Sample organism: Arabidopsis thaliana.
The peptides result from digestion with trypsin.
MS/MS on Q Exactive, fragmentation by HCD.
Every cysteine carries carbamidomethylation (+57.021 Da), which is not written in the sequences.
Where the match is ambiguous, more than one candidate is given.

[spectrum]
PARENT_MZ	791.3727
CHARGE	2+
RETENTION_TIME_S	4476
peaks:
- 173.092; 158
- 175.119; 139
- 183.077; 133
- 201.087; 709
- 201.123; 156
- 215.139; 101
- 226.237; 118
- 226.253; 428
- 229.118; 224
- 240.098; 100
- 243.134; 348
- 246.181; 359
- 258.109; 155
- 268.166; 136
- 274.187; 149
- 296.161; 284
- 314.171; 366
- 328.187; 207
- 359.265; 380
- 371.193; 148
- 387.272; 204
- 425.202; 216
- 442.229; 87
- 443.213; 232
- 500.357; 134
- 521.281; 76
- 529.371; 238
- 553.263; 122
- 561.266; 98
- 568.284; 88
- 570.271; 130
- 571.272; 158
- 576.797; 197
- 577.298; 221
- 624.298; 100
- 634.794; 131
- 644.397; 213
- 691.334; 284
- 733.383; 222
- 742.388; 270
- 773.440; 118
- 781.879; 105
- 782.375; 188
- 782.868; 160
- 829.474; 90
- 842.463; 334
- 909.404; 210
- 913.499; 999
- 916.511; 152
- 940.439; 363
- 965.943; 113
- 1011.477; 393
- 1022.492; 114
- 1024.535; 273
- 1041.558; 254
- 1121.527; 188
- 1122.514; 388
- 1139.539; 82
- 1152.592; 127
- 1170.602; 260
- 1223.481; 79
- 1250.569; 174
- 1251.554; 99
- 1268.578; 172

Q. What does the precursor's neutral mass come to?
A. 1580.731 Da, where the mass equals 2 times (m/z − 1.00728).

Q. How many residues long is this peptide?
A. It has 14 residues.

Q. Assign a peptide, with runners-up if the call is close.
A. EALEQAS[+79.9663]EDGLLVK (confident, 99%)

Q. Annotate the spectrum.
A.
173.092 a2
183.077 b2-H2O
201.087 b2
215.139 int LE-CO
240.098 int EQ-H2O
243.134 int LE
246.181 y2
258.109 int EQ
296.161 b3-H2O
314.171 b3
359.265 y3
371.193 int LEQ
425.202 b4-H2O
442.229 int ALEQ
443.213 b4
521.281 y10-H3PO4 2+
529.371 y5
553.263 b5-H2O
561.266 y10-H2O 2+
570.271 y10 2+
571.272 b5
624.298 b6-H2O
634.794 y11 2+
644.397 y6
691.334 y12 2+
742.388 parent-H3PO4 2+
773.440 y7
782.375 parent-H2O 2+
782.868 parent-NH3 2+
842.463 y8-H3PO4
913.499 y9-H3PO4
940.439 y8
1011.477 y9
1041.558 y10-H3PO4
1121.527 y10-H2O
1122.514 y10-NH3
1139.539 y10
1170.602 y11-H3PO4
1223.481 b11
1250.569 y11-H2O
1251.554 y11-NH3
1268.578 y11

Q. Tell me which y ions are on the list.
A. y2, y3, y5, y6, y7, y8, y9, y10, y11 and y12.

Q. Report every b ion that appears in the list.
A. b2, b3, b4, b5 and b11.